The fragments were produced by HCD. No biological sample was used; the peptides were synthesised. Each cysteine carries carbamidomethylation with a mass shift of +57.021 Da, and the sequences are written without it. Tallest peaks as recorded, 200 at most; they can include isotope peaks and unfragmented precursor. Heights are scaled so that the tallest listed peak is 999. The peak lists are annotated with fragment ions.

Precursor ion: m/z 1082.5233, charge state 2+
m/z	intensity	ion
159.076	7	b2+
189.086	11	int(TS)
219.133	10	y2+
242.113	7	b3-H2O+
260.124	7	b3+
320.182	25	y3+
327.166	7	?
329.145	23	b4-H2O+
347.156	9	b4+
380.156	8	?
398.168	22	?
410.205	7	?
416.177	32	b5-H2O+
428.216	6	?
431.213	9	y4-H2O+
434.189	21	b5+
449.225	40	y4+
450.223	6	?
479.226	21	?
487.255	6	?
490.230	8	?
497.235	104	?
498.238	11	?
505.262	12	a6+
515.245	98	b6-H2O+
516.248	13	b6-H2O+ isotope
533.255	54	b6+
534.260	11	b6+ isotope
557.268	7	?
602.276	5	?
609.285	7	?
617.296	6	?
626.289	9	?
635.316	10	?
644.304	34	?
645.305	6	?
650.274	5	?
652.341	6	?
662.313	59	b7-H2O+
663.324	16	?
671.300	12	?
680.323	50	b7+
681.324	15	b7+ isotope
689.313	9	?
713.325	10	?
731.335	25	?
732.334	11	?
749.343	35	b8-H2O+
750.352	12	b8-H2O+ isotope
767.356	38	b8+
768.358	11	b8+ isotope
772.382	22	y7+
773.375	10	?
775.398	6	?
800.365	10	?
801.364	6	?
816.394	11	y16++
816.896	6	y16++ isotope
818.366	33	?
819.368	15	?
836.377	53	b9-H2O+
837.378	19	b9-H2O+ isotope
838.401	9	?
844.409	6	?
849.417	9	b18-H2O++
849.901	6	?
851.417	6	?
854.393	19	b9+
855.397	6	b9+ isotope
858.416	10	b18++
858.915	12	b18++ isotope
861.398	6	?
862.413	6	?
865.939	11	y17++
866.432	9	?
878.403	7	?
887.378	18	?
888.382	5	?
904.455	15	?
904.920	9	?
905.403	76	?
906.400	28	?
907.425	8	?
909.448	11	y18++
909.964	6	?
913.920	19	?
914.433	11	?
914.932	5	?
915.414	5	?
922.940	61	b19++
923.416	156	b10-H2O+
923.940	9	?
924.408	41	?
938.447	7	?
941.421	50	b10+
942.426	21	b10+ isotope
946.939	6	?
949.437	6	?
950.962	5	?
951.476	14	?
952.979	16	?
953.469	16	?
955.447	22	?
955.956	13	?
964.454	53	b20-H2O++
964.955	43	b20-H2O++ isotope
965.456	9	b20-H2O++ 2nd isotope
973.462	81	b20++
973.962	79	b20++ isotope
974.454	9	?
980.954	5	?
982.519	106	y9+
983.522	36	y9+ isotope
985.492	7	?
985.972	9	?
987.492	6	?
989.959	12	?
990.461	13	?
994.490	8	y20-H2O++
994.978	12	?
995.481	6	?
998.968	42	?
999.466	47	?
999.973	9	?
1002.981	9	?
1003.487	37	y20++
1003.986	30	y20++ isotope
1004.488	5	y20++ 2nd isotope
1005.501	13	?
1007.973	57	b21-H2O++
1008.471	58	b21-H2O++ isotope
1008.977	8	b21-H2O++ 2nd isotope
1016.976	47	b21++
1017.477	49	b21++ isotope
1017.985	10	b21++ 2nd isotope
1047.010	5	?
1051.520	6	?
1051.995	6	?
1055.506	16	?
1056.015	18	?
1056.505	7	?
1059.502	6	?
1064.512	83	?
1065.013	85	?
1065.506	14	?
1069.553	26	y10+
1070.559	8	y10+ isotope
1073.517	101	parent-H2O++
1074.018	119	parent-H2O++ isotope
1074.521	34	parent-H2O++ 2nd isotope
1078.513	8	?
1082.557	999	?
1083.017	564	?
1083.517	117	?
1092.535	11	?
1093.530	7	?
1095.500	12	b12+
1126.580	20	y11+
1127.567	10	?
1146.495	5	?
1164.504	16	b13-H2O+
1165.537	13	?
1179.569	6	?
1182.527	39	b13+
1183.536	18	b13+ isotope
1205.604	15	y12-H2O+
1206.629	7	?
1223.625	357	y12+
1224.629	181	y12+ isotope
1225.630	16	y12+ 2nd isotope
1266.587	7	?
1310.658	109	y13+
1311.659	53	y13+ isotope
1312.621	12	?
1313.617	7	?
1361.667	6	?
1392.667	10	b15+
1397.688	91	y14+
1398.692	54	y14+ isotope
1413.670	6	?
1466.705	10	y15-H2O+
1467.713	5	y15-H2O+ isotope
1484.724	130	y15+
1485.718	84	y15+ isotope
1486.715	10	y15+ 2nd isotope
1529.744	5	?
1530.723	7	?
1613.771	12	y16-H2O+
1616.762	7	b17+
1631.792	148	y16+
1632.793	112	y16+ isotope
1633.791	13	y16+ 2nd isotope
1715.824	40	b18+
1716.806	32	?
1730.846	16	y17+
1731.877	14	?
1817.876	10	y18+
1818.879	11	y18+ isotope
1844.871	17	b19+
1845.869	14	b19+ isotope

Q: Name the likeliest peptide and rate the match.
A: SATSSVFSSSPGSPLHSVETSL - high

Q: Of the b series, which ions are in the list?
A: b2, b3, b4, b5, b6, b7, b8, b9, b10, b12, b13, b15, b17, b18, b19, b20 and b21.

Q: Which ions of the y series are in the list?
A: y2, y3, y4, y7, y9, y10, y11, y12, y13, y14, y15, y16, y17, y18 and y20.